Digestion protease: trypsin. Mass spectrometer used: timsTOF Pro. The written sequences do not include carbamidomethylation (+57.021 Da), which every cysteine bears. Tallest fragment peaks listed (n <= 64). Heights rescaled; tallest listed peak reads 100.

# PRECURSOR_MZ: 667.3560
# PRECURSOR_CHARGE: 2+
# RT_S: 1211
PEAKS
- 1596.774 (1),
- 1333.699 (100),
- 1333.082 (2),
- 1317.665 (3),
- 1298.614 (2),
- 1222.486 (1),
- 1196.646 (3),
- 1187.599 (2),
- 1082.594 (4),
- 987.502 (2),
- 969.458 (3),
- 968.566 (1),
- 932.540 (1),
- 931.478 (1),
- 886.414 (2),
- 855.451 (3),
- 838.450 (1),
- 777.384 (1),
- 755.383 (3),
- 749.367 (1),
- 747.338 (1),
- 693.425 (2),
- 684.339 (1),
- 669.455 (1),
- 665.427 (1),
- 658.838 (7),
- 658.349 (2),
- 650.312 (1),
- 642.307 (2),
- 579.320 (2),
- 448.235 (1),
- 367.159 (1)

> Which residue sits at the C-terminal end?
It is lysine (K).

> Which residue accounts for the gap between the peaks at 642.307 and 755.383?
Delta = 113.076; match: leucine or isoleucine (L/I) (residue mass 113.084).

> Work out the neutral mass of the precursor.
First m/z − 1.00728, then × 2: 1332.697 Da.

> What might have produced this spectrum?
1. HNNLYLMTVTK: 99%

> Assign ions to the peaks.
579.320 is y5; 642.307 is b5; 658.349 is precursor-H2O^2+; 658.838 is precursor-NH3^2+; 755.383 is b6; 838.450 is y7-NH3; 855.451 is y7; 886.414 is b7; 968.566 is y8; 969.458 is b8-H2O; 1082.594 is y9; 1187.599 is b10; 1196.646 is y10; 1333.699 is precursor

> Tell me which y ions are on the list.
y5, y7, y8, y9 and y10.

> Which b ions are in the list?
b5, b6, b7 and b10.

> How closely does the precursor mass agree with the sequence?
The deviation from the calculated m/z of 667.3503 is +8.6 ppm.